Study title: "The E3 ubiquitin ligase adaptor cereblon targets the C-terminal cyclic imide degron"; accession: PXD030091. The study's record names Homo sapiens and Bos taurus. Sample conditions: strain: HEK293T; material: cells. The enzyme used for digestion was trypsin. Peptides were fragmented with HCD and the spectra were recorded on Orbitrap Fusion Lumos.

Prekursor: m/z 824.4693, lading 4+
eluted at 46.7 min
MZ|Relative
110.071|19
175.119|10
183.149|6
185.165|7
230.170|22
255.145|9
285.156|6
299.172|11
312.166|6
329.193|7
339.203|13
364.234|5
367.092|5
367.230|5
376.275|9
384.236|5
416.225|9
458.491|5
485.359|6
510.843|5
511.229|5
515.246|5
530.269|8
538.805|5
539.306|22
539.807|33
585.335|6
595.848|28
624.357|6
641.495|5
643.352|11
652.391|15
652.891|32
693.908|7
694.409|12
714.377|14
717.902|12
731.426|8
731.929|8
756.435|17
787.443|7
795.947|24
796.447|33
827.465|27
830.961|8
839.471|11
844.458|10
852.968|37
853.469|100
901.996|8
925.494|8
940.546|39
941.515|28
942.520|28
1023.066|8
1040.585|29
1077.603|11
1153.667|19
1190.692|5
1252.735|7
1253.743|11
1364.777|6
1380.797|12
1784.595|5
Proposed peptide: (tmt)-HAFEIIHLLTGENPLQVLVNAIINSGPR, probability 0.99
Mods: a TMT 6/10/11-plex tag on the N-terminus
Molecular formula: C147[13C]4H245N40[15N]O41
Calculated monoisotopic mass: 3293.8451 Da
Error: +0.9 ppm
Intensity explained: 65%
Bonds covered: 22 of 27
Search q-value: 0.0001
Measured neutral mass: 3293.848 Da
Order not fixed by the main ion series: A2-F3, T10-G11, P14-L15, N20-A21, G26-P27
Marked peaks: 175.119 [y1], 329.193 [y3], 416.225 [y4], 530.269 [y5], 643.352 [y6], 756.435 [y7], 941.515 [y9], 1040.585 [y10], 1153.667 [y11], 1252.735 [y12], 1380.797 [y13], 367.230 [b1], 585.335 [b3], 714.377 [b4], 827.465 [b5], 940.546 [b6], 1077.603 [b7], 539.306 [b7^2+], 1190.692 [b8], 595.848 [b8^2+], 652.391 [b9^2+], 731.426 [b11^2+], 795.947 [b12^2+], 852.968 [b13^2+], 255.145 [y2-NH3], 312.166 [y3-NH3], 693.908 [b10-H2O^2+], 844.458 [b13-NH3^2+], 285.156 [int VNA], 299.172 [int NAI], 339.203 [int PLQ], 364.234 [int IIH], 110.071 [imm. H], 230.170 [tag ion], 731.929 [b11^2+ 13C], 796.447 [b12^2+ 13C], 942.520 [y9 13C], 1253.743 [y12 13C]